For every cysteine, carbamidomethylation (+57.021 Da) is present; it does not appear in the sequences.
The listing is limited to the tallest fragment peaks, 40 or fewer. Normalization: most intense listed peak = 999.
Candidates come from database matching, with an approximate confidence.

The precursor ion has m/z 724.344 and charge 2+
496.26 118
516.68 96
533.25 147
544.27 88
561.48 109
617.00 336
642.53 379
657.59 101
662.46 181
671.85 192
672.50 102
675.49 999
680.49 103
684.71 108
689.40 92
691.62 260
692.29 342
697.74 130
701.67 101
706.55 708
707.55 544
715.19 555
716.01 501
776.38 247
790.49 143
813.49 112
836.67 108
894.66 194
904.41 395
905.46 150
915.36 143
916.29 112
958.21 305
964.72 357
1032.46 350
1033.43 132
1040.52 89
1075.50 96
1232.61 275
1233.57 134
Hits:
1. SQSLQQNESEAAR [99%]
Modified residues: none | Chemical formula: C56H94N20O25 | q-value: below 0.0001 | Precursor neutral mass: 1446.673 Da | Order taken from the database: S1-Q2, S3-L4, N7-E8, S9-R13
Ion assignments:
496.26 118 ?
516.68 96 y9^2+
533.25 147 y5
544.27 88 b5
561.48 109 ?
617.00 336 y11^2+
642.53 379 ?
657.59 101 ?
662.46 181 ?
671.85 192 ?
672.50 102 ?
675.49 999 ?
680.49 103 ?
684.71 108 ?
689.40 92 ?
691.62 260 ?
692.29 342 ?
697.74 130 ?
701.67 101 ?
706.55 708 ?
707.55 544 ?
715.19 555 parent-18^2+
716.01 501 ?
776.38 247 y7
790.49 143 ?
813.49 112 ?
836.67 108 ?
894.66 194 ?
904.41 395 y8
905.46 150 y8 isotope
915.36 143 b8
916.29 112 ?
958.21 305 ?
964.72 357 ?
1032.46 350 y9
1033.43 132 y9 isotope
1040.52 89 ?
1075.50 96 ?
1232.61 275 y11
1233.57 134 y11 isotope

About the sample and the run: The material is from Magallana gigas. Experimental condition: material: gill mitochondria; extract: phosphoprotein-enriched mitochondrial proteins. The protease here was trypsin. Fragment m/z values are accurate only to about 0.5.